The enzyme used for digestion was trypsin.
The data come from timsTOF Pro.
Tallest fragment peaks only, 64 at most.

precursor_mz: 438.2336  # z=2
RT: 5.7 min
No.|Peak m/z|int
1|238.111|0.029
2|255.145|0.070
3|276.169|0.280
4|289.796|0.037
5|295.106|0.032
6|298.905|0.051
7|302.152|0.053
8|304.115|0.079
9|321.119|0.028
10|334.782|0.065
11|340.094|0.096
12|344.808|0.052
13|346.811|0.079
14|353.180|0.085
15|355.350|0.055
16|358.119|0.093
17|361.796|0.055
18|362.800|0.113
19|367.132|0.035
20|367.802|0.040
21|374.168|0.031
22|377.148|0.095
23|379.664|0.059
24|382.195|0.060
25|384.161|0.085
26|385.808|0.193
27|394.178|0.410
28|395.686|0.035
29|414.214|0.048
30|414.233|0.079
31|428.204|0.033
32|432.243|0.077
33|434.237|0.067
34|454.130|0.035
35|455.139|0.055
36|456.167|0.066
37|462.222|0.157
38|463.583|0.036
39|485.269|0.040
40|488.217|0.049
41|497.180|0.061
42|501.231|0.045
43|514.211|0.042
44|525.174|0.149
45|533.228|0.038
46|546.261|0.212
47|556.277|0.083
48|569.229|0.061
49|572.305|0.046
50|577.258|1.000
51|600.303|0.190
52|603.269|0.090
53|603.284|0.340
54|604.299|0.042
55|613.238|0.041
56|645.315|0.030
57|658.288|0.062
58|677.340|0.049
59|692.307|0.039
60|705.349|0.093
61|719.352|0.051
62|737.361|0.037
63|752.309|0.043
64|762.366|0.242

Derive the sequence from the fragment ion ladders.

The precursor ion at m/z 438.2336 carries charge 2+, so its neutral mass is 874.453 Da.

y ions: C-terminus first, starting mass water plus a proton (19.018):
y2 276.169: +257.151 = a gap that could be E + K, or R + T
y4 462.222: +186.053 = a gap that could be A + D, or E + G
y5 577.258: +115.036 = D
y6 705.349: +128.091 = K
y7 762.366: +57.017 = G
Delta mass, final y ion to intact peptide (MH+): 113.09 = L/I

b ions, from the N-terminus, starting at a proton (1.007):
b? 414.233: +413.226 = an unresolved gap
b? 485.269: +71.036 = A
b? 600.303: +115.034 = D
Remainder from the last b ion to MH+ minus water: 257.15 = a gap that could be E + K, or R + T

Reading, N- to C-terminus: LGKDAD[gap 257.151] (unresolved stretches are given as masses). Mass does not tell L from I, so L stands for either.

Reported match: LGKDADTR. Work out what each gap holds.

TR accounts for the 257.151 gap (calc. 257.149).
Peptide mass: 874.451 Da (calculated).

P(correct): 99%
Identified fragments: 276.169: y2+, 353.180: y6++, 374.168: y3-NH3+, 414.233: b4+, 462.222: y4+, 485.269: b5+, 572.305: a6+, 577.258: y5+, 600.303: b6+, 705.349: y6+, 762.366: y7+